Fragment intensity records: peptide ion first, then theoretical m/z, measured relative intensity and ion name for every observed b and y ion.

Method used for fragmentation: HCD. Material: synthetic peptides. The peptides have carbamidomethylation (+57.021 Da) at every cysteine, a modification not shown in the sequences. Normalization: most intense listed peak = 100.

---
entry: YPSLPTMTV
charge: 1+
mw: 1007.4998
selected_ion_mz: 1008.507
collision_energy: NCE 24
mz: [261.123, 348.155, 350.174, 461.239, 548.275, 558.292, 659.340, 661.359, 748.391, 790.380, 845.444, 891.428]
intensity: [2, 2, 2, 11, 100, 2, 7, 9, 3, 27, 7, 15]
assignment: ["b2", "b3", "y3", "b4", "y5", "b5", "b6", "y6", "y7", "b7", "y8", "b8"]

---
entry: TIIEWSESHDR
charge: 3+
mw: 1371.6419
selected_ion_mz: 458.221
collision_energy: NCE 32
mz: [175.119, 214.106, 215.139, 257.622, 290.146, 322.143, 328.223, 365.659, 427.205, 458.699, 523.220, 579.762, 643.279, 730.311, 916.391, 1045.433]
intensity: [25, 2, 100, 5, 12, 2, 3, 14, 14, 41, 15, 16, 27, 89, 70, 21]
assignment: ["y1", "y3^2", "b2", "y4^2", "y2", "y5^2", "b3", "y6^2", "y3", "y7^2", "y8^2", "y9^2", "y5", "y6", "y7", "y8"]

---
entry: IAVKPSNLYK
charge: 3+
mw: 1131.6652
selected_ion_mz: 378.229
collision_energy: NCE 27
mz: [147.113, 185.128, 310.176, 361.198, 423.260, 425.245, 474.779, 510.298, 537.303, 624.335, 710.420, 721.388, 849.483]
intensity: [9, 9, 7, 4, 2, 28, 3, 34, 2, 4, 5, 100, 13]
assignment: ["y1", "b2", "y2", "y6^2", "y3", "y7^2", "y8^2", "y9^2", "y4", "y5", "b7", "y6", "y7"]

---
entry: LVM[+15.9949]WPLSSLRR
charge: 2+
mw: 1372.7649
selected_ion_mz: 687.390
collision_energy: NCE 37
mz: [175.119, 213.160, 360.195, 414.756, 507.796, 581.313, 618.368, 630.848, 731.452, 828.505, 1014.584]
intensity: [89, 80, 74, 65, 38, 16, 10, 10, 10, 100, 15]
assignment: ["y1", "b2", "b3", "y7^2", "y8^2", "y9^2", "y5", "y10^2", "y6", "y7", "y8"]

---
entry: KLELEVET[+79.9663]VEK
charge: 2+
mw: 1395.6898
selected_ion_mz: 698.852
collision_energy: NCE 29
mz: [147.113, 242.186, 276.155, 371.229, 375.224, 484.313, 556.238, 613.356, 685.280, 712.424, 784.349, 841.467, 913.391, 1026.475, 1121.549, 1155.518, 1250.592, 1268.602]
intensity: [100, 70, 78, 74, 37, 33, 11, 67, 19, 63, 56, 56, 41, 85, 15, 78, 22, 59]
assignment: ["y1", "b2", "y2", "b3", "y3", "b4", "y4", "b5", "y5", "b6", "y6", "b7", "y7", "y8", "b9", "y9", "b10", "y10"]

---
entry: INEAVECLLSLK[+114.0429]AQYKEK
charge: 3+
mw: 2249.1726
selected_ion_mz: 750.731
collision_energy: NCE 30
mz: [147.113, 228.134, 276.155, 357.177, 404.250, 428.214, 567.314, 604.835, 661.377, 695.372, 766.409, 797.935, 816.356, 862.456, 911.990, 947.509, 1008.547, 1012.030, 1069.052, 1121.631, 1208.663, 1321.747]
intensity: [17, 80, 15, 39, 16, 18, 28, 14, 17, 22, 43, 40, 8, 100, 83, 73, 36, 83, 58, 26, 62, 26]
assignment: ["y1", "b2", "y2", "b3", "y3", "b4", "y4", "y9^2", "y10^2", "y5", "y6", "y12^2", "b7", "y13^2", "y14^2", "y15^2", "y7", "y16^2", "y17^2", "y8", "y9", "y10"]

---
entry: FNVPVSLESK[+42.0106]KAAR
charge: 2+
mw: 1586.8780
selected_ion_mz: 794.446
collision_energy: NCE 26
mz: [175.119, 246.156, 262.119, 317.193, 361.187, 445.288, 458.240, 516.296, 565.830, 614.356, 663.891, 702.426, 720.912, 831.468, 944.552, 1031.584, 1130.653, 1227.706, 1326.774]
intensity: [2, 2, 42, 3, 9, 2, 2, 4, 2, 100, 18, 5, 2, 8, 5, 11, 5, 55, 2]
assignment: ["y1", "y2", "b2", "y3", "b3", "y4", "b4", "y9^2", "y10^2", "y11^2", "y12^2", "y6", "y13^2", "y7", "y8", "y9", "y10", "y11", "y12"]

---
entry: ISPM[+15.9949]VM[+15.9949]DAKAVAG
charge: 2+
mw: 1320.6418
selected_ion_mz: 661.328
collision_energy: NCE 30
mz: [147.076, 201.123, 246.145, 316.174, 445.212, 445.277, 512.744, 516.314, 538.759, 544.280, 561.270, 604.786, 631.341, 778.376, 806.342, 877.445, 1024.480, 1076.511, 1121.533]
intensity: [6, 7, 3, 1, 2, 2, 1, 4, 5, 1, 100, 6, 2, 5, 1, 8, 2, 2, 4]
assignment: ["y2", "b2", "y3", "y7^2", "b4", "y5", "y10^2", "y6", "b10^2", "b5", "y11^2", "y12^2", "y7", "y8", "b7", "y9", "y10", "b10", "y11"]